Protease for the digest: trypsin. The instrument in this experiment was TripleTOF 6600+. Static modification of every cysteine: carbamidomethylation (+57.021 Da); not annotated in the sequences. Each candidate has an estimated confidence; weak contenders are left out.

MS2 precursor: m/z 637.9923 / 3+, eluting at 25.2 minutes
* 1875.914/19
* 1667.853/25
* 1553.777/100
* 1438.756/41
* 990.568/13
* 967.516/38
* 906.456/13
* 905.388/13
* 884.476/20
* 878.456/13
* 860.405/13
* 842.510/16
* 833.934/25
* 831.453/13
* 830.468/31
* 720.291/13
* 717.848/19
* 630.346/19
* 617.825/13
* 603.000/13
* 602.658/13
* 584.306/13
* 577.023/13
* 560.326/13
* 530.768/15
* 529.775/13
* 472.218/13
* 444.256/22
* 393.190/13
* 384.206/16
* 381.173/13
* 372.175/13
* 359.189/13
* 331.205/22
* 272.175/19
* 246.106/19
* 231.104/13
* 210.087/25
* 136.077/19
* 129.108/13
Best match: GSTLDGVDSLHSIVQMPR (good)
Molecular formula: C80H134N24O28S
Calculated monoisotopic mass: 1910.9520 Da
Precursor error: +1.6 ppm
Neutral mass: 1910.955 Da
Marked peaks: y14 (1553.777), y13 (1438.756), y8 (967.516), y7 (830.468), y15^2 (833.934), b3 (246.106), y2 (272.175), y5 (630.346), b4 (359.189), b17-H2O^2 (860.405)